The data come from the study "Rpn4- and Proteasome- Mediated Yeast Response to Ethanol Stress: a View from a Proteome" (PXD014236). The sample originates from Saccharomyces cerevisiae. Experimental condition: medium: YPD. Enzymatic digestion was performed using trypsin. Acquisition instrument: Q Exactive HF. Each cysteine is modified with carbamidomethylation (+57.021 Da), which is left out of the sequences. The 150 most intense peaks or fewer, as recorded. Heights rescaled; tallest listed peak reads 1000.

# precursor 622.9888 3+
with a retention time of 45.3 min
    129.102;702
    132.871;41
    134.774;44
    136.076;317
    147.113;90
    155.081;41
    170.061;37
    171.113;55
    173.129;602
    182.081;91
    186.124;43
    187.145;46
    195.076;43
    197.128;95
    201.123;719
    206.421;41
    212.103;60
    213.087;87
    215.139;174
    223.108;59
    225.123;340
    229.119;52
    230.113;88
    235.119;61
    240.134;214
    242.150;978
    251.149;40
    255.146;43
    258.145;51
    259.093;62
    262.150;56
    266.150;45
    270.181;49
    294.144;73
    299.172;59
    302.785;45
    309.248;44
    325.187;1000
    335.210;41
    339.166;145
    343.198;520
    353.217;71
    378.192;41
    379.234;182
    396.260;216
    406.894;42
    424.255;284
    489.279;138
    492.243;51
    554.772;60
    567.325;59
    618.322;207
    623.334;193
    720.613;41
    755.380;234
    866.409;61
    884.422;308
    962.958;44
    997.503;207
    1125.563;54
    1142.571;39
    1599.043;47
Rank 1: EKLEELQIEHENLSR
Confidence: 99%
Competing matches: none found
Mods: none; Formula: C79H131N23O29; Calculated mass: 1865.9483 Da; Mass error: -2.0 ppm; Intensity explained: 17%; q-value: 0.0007; Taxon: Saccharomyces cerevisiae
Fragment matches: 262.150 -> y2+, 489.279 -> y4+, 618.322 -> y5+, 755.380 -> y6+, 378.192 -> y6++, 884.422 -> y7+, 997.503 -> y8+, 1125.563 -> y9+, 258.145 -> b2+, 866.409 -> y7-H2O+, 554.772 -> y9-NH3++, 240.134 -> b2-H2O+, 353.217 -> b3-H2O+